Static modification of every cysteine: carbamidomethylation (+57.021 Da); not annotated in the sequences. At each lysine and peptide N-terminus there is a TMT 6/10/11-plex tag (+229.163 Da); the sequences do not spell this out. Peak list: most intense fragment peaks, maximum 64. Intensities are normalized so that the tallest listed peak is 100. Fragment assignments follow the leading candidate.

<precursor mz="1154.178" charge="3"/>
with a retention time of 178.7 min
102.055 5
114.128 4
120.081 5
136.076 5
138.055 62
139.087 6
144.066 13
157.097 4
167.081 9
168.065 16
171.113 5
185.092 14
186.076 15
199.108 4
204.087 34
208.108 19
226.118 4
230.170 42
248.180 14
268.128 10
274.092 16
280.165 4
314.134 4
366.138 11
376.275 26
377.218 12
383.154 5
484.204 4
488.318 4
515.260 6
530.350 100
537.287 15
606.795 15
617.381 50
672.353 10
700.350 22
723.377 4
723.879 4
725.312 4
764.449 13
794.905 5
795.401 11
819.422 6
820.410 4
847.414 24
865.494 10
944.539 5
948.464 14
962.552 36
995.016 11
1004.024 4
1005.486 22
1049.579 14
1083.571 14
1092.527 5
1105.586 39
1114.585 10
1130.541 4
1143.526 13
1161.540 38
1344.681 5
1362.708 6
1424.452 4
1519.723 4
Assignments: 376.275 y_1 | 530.350 y_3 | 617.381 y_4 | 764.449 y_5 | 865.494 y_6 | 962.552 y_7 | 1049.579 y_8 | 1362.708 y_11 | 537.287 b_3 | 700.350 b_4 | 847.414 b_5 | 948.464 b_6 | 1005.486 b_7 | 1092.527 b_8 | 944.539 y_7-18 | 723.377 y_12-98(2+) | 1161.540 b_9-98 | 672.353 a_4 | 819.422 a_5 | 157.097 internal PS-28 | 167.081 internal PS-18 | 171.113 internal PT-28 | 185.092 internal PS | 199.108 internal PT | 314.134 internal PSE | 102.055 imm(E) | 120.081 imm(F) | 136.076 imm(Y) | 230.170 tag ion | 723.879 y_12-98(2+)+i
Proposed peptide: GYSYFTGSS[Phospho]PPLS[Phospho]PST[Phospho]PSESPTFSPGK
Reliability: 70%
Other possibilities: GYSYFTGSS[Phospho]PPLSPS[Phospho]T[Phospho]PSESPTFSPGK, probability 15%; GYSYFTGSS[Phospho]PPLS[Phospho]PS[Phospho]TPSESPTFSPGK, probability 5%
Too few site-determining ions to place the modification firmly.
Protein: Protein bassoon (Bsn, O88737) | Residues: 1474-1500 | Species: Mus musculus

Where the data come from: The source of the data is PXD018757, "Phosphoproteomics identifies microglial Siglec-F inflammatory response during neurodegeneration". Organism of origin: Mus musculus. The sample: method: TMT labelled, phosphopeptide enrichment, LC-MS/MS. Cleavage enzyme: trypsin. How were the ions fragmented? By HCD.